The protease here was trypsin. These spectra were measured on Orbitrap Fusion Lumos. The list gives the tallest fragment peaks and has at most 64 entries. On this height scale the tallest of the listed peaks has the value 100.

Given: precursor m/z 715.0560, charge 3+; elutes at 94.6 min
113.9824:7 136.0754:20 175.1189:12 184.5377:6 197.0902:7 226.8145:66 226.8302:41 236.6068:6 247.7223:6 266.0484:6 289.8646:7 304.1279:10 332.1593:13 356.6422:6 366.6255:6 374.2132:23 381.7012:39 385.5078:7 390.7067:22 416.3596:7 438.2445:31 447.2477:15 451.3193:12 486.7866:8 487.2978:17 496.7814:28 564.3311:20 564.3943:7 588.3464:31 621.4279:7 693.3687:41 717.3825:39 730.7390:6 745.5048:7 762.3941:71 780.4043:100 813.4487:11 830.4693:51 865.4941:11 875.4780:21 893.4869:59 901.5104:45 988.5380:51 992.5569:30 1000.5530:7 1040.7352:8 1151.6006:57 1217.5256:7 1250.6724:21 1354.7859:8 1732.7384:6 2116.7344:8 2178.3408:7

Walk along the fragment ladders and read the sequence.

Charge 3+ and m/z 715.0560 put the neutral mass of the precursor at 2142.146 Da.

y series, reading in from the C-terminus, initial value water plus a proton (19.018):
y1 175.1189: +156.1011 = R
y3 374.2132: +199.0943 = possibly A + Q (order not shown)
y4 487.2978: +113.0846 = L/I
y5 588.3464: +101.0486 = T
y6 717.3825: +129.0361 = E
y7 830.4693: +113.0868 = L/I
y8 901.5104: +71.0411 = A
y9 988.5380: +87.0276 = S
y10 1151.6006: +163.0626 = Y
y11 1250.6724: +99.0718 = V
From the final y ion to the whole peptide (MH+): 892.48 = unidentified residues

The b series is read from the N-terminus and starts from a proton (1.007):
b? 564.3311: +563.3238 = possibly C + R, or M + Q, after taking off the terminal +304.21 (order not shown)
b? 693.3687: +129.0376 = E
b? 780.4043: +87.0356 = S
b? 893.4869: +113.0826 = L/I
b? 992.5569: +99.0700 = V

Combined: [gap 563.3238]ESLVYSALETL[gap 199.0943]R. These steps give only the mass of each gap. L = Leu or Ile.

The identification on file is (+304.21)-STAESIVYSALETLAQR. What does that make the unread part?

(+304.21)-STA accounts for the 563.3238 gap (calc. 563.324).
AQ accounts for the 199.0943 gap (calc. 199.096).
The peptide's calculated mass is 2142.149 Da.

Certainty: 0.99
Marked peaks:
  136.08 imm. Y
  175.12 y1
  374.21 y3
  487.30 y4
  564.33 b3
  588.35 y5
  693.37 b4
  717.38 y6
  762.39 b5-18
  780.40 b5
  813.45 y7-17
  830.47 y7
  865.49 a6
  875.48 b6-18
  893.49 b6
  901.51 y8
  988.54 y9
  992.56 b7
  1151.60 y10
  1250.67 y11